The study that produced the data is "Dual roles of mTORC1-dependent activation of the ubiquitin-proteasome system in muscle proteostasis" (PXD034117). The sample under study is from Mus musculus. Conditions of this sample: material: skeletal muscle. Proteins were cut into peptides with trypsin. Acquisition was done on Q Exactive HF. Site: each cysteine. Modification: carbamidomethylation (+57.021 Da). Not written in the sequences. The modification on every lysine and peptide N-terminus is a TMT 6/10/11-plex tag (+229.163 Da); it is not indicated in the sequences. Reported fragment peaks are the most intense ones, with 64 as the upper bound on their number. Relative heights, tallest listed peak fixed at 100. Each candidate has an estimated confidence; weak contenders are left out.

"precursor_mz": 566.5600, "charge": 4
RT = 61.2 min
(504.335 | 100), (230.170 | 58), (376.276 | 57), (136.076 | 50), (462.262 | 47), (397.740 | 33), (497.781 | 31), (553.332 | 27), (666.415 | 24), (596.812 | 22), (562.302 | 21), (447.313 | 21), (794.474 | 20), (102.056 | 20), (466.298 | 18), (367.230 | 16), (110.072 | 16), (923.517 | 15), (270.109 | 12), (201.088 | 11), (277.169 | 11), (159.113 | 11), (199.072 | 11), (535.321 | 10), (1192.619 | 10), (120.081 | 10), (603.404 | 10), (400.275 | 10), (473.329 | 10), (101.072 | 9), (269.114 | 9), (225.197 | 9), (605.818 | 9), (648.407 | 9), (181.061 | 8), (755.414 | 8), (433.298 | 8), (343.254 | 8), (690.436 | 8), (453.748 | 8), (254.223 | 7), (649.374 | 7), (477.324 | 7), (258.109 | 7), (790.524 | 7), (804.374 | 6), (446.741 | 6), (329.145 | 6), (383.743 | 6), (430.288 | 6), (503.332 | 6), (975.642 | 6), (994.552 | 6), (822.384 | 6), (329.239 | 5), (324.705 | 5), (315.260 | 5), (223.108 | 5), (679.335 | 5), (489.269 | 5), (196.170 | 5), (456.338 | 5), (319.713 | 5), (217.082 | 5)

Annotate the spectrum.
y3 = 504.335; tag ion = 230.170; y1 = 376.276; Y immonium = 136.076; b6++ = 462.262; b5++ = 397.740; b7++ = 497.781; b3 = 553.332; b4 = 666.415; b9-H2O++ = 596.812; b8++ = 562.302; y2 = 447.313; b5 = 794.474; E immonium = 102.056; b2 = 466.298; b1 = 367.230; H immonium = 110.072; b6 = 923.517; int. EA = 201.088; b3++ = 277.169; int. ES-H2O = 199.072; b3-H2O = 535.321; b9-H2O = 1192.619; y4 = 603.404; Q immonium = 101.072; b9++ = 605.818; b4-H2O = 648.407; y5 = 690.436; b6-NH3++ = 453.748; int. QE = 258.109; int. QEA = 329.145; y2-NH3 = 430.288; b7 = 994.552; b4-H2O++ = 324.705; b7-NH3++ = 489.269; int. ES = 217.082

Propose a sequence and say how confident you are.
HVSIQEAESYAESVGAK [99%]

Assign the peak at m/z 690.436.
The peak at m/z 690.436 belongs to y5, i.e. the last 5 residues (SVGAK), charge 1+.

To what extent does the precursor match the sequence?
By calculation the m/z is 566.5547, which means an error of +9.3 ppm.

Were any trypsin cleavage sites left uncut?
Missed sites: 0.

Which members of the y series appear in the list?
y1, y2, y3, y4 and y5.